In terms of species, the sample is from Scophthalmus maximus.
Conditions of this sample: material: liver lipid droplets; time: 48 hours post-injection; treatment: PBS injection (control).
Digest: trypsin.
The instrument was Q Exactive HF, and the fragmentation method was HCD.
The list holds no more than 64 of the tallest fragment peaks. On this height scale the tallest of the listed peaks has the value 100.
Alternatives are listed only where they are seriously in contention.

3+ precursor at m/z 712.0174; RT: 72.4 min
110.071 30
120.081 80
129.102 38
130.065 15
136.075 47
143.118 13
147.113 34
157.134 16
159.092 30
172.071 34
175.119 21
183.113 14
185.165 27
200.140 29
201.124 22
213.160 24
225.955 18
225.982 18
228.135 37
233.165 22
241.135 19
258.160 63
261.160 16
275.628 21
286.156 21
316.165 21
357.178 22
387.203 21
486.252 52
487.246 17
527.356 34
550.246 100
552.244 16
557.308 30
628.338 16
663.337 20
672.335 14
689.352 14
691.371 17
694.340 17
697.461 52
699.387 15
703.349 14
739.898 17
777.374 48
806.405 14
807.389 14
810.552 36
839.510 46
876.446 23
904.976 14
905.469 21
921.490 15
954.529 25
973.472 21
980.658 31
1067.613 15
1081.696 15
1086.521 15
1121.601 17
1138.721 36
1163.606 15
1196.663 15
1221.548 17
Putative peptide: WVPFAAVAAANC[+57.0215]VNIPM[+15.9949]MR
Reliability: uncertain, 50%
Other candidates: WVPFAAVAAANC[+57.0215]VNIPMM[+15.9949]R (outside chance, 35%)
Positional isomers that this scan does not fully resolve.
Protein's organism: Scophthalmus maximus
Precursor neutral mass: 2133.030 Da
Annotation under the best match: 120.081 is imm F, 159.092 is imm W, 175.119 is y1, 258.160 is a2, 275.628 is y4^2+, 286.156 is b2, 316.165 is int. PFA, 387.203 is int. PFAA, 486.252 is y4-CH4SO, 550.246 is y4, 557.308 is int. PFAAVA, 663.337 is y5, 777.374 is y6, 876.446 is y7, 1086.521 is y9-CH4SO, 1221.548 is y10